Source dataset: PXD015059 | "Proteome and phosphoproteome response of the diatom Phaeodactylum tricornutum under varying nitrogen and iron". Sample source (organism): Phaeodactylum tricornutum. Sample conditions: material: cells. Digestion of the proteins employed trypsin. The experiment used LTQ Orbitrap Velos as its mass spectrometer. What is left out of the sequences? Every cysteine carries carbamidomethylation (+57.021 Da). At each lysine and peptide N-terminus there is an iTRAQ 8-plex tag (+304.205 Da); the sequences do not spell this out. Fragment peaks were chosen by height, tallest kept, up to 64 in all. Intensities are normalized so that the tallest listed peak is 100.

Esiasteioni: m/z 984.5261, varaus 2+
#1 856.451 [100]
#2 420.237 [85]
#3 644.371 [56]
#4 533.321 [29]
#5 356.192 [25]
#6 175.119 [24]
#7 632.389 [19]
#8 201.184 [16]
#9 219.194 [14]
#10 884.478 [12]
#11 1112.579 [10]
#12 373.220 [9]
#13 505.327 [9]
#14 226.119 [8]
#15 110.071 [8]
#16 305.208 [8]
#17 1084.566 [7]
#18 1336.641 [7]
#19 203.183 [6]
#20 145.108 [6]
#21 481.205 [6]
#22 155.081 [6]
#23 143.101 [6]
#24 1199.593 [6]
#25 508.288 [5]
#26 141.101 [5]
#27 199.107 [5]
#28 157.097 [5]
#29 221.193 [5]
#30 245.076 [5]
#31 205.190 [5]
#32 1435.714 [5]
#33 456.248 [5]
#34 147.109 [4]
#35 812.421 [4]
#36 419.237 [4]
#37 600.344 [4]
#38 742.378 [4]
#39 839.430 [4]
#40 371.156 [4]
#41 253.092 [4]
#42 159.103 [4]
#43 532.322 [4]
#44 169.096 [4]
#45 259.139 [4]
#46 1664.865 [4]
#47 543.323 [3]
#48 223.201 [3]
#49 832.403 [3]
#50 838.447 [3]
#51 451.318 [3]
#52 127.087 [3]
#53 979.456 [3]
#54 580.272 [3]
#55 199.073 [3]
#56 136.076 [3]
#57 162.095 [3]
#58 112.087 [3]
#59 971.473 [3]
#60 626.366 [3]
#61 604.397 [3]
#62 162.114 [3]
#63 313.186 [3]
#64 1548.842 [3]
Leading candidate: DIVHDIDPDTGLPTR - very strong
Chemical formula: C78[13C]7H138N23[15N]O29 | Precursor mass error: +5.6 ppm | Bond coverage: 11 of 14 | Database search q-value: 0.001 | Protein match: Zeta-carotene desaturase, chloroplastic/chromoplastic (ZDS, B7FPC4) | Taxon: Phaeodactylum tricornutum
Fragment assignments:
| m/z | ion |
|---|---|
| 856.451 | y8+ |
| 420.237 | b1+ |
| 644.371 | y6+ |
| 533.321 | b2+ |
| 356.192 | y3-NH3+ |
| 175.119 | y1+ |
| 632.389 | b3+ |
| 884.478 | b5+ |
| 1112.579 | b7+ |
| 373.220 | y3+ |
| 505.327 | a2+ |
| 110.071 | Imm-H |
| 1084.566 | y10+ |
| 1336.641 | y12+ |
| 481.205 | internal HDID |
| 1199.593 | y11+ |
| 199.107 | internal PT |
| 1435.714 | y13+ |
| 742.378 | y7-NH3+ |
| 839.430 | y8-NH3+ |
| 371.156 | internal PDTG |
| 253.092 | internal HD |
| 259.139 | y2-NH3+ |
| 543.323 | y5+ |
| 838.447 | y8-H2O+ |
| 112.087 | Imm-R-NH3 |
| 971.473 | y9+ |
| 626.366 | y6-H2O+ |
| 604.397 | a3+ |